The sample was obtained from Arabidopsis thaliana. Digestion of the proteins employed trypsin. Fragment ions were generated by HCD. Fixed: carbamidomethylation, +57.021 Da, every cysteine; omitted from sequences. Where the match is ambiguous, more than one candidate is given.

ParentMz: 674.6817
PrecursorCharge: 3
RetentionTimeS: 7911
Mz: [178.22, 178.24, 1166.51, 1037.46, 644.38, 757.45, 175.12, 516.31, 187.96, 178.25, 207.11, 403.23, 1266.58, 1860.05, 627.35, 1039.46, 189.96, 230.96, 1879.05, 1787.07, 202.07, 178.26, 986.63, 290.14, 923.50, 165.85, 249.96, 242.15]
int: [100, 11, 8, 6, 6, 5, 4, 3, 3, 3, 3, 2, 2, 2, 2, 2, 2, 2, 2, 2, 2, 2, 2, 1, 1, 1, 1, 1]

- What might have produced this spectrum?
  SFDRPFTADEVLQLLDR
Confidence: near certain

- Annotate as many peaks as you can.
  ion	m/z
y1	175.12
a2	207.11
y2	290.14
y3	403.23
y4	516.31
y5	644.38
y6	757.45
b9	1037.46
b10	1166.51

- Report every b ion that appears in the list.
  b9 and b10.